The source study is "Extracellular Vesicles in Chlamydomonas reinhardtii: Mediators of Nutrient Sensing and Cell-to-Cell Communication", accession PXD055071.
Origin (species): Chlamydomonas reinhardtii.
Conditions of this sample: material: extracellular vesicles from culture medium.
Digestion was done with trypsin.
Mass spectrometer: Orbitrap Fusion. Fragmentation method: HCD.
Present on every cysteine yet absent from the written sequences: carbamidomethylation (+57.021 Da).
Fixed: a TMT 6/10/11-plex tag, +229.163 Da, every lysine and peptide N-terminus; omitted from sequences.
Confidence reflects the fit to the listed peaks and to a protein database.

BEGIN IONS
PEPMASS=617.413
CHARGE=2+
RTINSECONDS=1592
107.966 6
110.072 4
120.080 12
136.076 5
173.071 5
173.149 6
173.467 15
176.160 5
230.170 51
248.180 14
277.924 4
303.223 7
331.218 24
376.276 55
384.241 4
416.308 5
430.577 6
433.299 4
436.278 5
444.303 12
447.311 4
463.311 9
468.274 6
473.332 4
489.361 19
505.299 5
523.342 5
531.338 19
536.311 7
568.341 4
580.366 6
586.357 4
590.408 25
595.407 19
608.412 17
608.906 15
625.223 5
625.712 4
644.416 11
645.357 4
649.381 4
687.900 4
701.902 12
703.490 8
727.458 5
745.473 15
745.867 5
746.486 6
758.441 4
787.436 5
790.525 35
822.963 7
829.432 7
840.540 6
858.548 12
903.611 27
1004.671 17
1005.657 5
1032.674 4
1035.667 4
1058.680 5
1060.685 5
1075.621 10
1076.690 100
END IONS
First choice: TLSLTLK
Confidence: 99%
Elemental formula: C51[13C]8H106N10[15N]2O15
Share of listed intensity explained: 49%
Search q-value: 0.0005
Protein: Histone H1 (ch1, Q39576)
Species: Chlamydomonas reinhardtii
Measured neutral mass: 1232.811 Da
Residues whose order the peaks leave open: none
Fragment assignments: 230.17 intact tag | 303.22 a1 | 331.22 b1 | 376.28 y1 | 416.31 a2 | 444.30 b2 | 489.36 y2 | 531.34 b3 | 590.41 y3 | 608.41 precursor-H2O++ | 608.91 precursor-NH3++ | 644.42 b4 | 703.49 y4 | 727.46 b5-H2O | 745.47 b5 | 790.53 y5 | 840.54 b6-H2O | 858.55 b6 | 903.61 y6